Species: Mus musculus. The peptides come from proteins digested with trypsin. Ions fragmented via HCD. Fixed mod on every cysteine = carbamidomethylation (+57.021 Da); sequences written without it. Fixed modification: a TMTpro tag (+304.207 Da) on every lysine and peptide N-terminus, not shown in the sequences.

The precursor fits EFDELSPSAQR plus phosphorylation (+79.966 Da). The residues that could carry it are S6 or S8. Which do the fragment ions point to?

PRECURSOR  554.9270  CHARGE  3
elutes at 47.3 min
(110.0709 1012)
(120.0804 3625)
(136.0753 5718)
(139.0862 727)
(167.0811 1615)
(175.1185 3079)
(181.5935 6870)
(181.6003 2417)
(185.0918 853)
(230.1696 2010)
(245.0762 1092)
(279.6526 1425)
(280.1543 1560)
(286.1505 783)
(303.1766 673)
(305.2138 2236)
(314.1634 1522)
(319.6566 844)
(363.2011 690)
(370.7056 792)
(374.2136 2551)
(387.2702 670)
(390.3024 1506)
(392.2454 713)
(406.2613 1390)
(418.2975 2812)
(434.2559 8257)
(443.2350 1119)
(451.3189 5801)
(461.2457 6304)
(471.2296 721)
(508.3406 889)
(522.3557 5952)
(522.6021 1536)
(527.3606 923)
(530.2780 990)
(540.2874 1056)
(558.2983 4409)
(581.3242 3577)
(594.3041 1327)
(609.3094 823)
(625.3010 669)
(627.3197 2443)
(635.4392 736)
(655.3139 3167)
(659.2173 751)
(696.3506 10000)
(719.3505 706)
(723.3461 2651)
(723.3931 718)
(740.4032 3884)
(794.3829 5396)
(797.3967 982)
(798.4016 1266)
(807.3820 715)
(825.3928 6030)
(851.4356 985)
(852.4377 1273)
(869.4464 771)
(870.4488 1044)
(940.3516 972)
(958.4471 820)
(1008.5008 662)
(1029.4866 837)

The site of modification is S6; the peptide is EFDELS(+79.97)PSAQR. y(5)++ at 279.6526, y(4) at 461.2457 and y(5) at 558.2983 can be explained by S6 but not by S8.

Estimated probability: 99%
Labelled peaks: 175.1185: y(1), 303.1766: y(2), 374.2136: y(3), 461.2457: y(4), 558.2983: y(5), 279.6526: y(5)++, 434.2559: b(1), 581.3242: b(2), 696.3506: b(3), 825.3928: b(4), 286.1505: y(2)-NH3, 443.2350: y(4)-H2O, 540.2874: y(5)-H2O, 627.3197: y(6)-H3PO4, 314.1634: y(6)-H3PO4++, 740.4032: y(7)-H3PO4, 370.7056: y(7)-H3PO4++, 869.4464: y(8)-H3PO4, 807.3820: b(4)-H2O, 406.2613: a(1), 797.3967: a(4), 167.0811: int PS-H2O, 185.0918: int PS, 245.0762: int DE, 120.0804: imm F, 305.2138: whole tag